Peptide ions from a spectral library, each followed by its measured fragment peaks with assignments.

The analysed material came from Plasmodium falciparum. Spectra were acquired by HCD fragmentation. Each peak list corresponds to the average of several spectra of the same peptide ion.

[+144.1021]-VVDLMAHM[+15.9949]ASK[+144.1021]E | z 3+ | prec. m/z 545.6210
    110.071;77 "immonium H"
    136.076;13
    145.108;28 "tag ion"
    175.119;15
    216.182;7 "a1"
    221.104;11
    228.183;7
    244.178;10 "b1"
    291.215;48
    301.199;8
    348.237;8
    378.246;9
    388.268;7
    399.715;27 "y6-CH4SO 2+"
    404.299;26
    405.258;9
    420.258;12 "y2"
    431.714;17 "y6 2+"
    441.753;13
    455.750;23 "b7 2+"
    458.273;75 "b3"
    497.268;11
    507.290;30 "y3"
    518.286;6
    523.325;8
    523.622;8
    523.956;13
    524.288;100 "parent-CH4SO 3+"
    529.269;13 "b8 2+"
    537.288;7
    557.297;9
    571.358;64 "b4"
    578.327;74 "y4"
    661.364;80 "y5-CH4SO"
    702.398;42 "b5"
    713.876;12
    725.363;21 "y5"
    745.451;9 "a6"
    773.433;48 "b6"
    798.423;13 "y6-CH4SO"
Estimated confidence: 99%

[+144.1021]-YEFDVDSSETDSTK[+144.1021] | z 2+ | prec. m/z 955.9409
    110.072;12
    129.102;10
    136.076;8 "immonium Y"
    145.109;57 "tag ion"
    147.113;6
    175.119;9
    228.135;4
    228.183;9
    280.179;12 "a1"
    291.216;81 "y1"
    308.173;34 "b1"
    388.269;23
    392.264;30 "y2"
    404.301;4
    409.221;12 "a2"
    437.216;38 "b2"
    443.275;6
    461.285;6 "y3-H2O"
    479.296;91 "y3"
    556.290;13 "a3"
    584.285;23 "b3"
    594.323;18 "y4"
    695.372;26 "y5"
    699.313;100 "b4"
    770.387;4 "a5"
    798.382;17 "b5"
    806.404;4 "y6-H2O"
    824.413;9 "y6"
    911.447;13 "y7"
    913.407;25 "b6"
    946.939;4 "parent-H2O 2+"
    980.469;7 "y8-H2O"
    998.479;38 "y8"
    1000.450;5 "b7"
    1095.496;5 "y9-H2O"
    1113.506;26 "y9"
    1212.574;18 "y10"
    1327.601;11 "y11"
    1474.669;7 "y12"
    1766.776;4
Estimated confidence: 99%

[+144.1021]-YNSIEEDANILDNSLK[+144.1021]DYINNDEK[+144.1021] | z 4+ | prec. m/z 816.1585
    136.076;22 "immonium Y"
    145.109;32 "tag ion"
    200.140;18 "internal-NI-CO"
    227.067;13 "internal-ED-H2O"
    228.135;12 "internal-NI"
    228.183;19
    241.082;14
    245.077;18 "internal-ED"
    291.216;84 "y1"
    308.173;16 "b1"
    356.109;19
    388.232;12 "internal-K[+144.1021]D"
    402.248;39 "y2-H2O"
    420.259;100 "y2"
    422.217;20 "b2"
    491.238;56 "b3-H2O"
    509.249;62 "b3"
    535.286;19 "y3"
    594.338;18 "a4"
    604.323;61 "b4-H2O"
    622.333;50 "b4"
    647.309;12
    649.329;20 "y4"
    702.392;21
    713.876;13 "y9 2+"
    746.348;14 "y5-NH3"
    751.376;74 "b5"
    763.372;43 "y5"
    870.957;22 "y12 2+"
    876.456;15 "y6"
    880.419;30 "b6"
    928.469;26 "y13 2+"
    930.504;15
    985.012;28 "y14 2+"
    995.446;67 "b7"
    1039.519;17 "y7"
    1066.480;29 "b8"
    1093.567;12
    1154.547;13 "y8"
    1180.526;35 "b9"
Estimated confidence: 99%

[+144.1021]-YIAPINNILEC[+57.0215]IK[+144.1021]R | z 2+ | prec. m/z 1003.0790
    110.071;11
    136.076;7 "immonium Y"
    145.108;34 "tag ion"
    145.113;8
    173.517;6
    175.119;17 "y1"
    183.150;8 "internal-PI-CO"
    211.145;4 "internal-PI"
    255.146;6
    280.178;16 "a1"
    291.216;10
    308.173;86 "b1"
    393.263;12 "a2"
    420.276;6
    421.258;65 "b2"
    439.230;4 "internal-PINN"
    447.316;5 "y2"
    464.300;11 "a3"
    492.295;100 "b3"
    552.313;4 "internal-PINNI"
    589.346;4 "b4"
    652.368;4 "y9 2+"
    702.438;5 "b5"
    720.434;16 "y4"
    748.930;4 "y11-NH3 2+"
    757.438;25 "y11 2+"
    792.956;14 "y12 2+"
    849.480;11 "y5"
    930.520;5 "b7"
    962.560;17 "y6"
    994.573;8 "parent-NH3 2+"
    995.070;12 "parent-NH3 2+ M+1"
    1043.603;5 "b8"
    1075.643;8 "y7"
    1189.688;8 "y8"
    1303.735;13 "y9"
    1416.814;5 "y10"
    1496.844;5 "y11-NH3"
    1513.868;37 "y11"
    1584.904;7 "y12"
Estimated confidence: 99%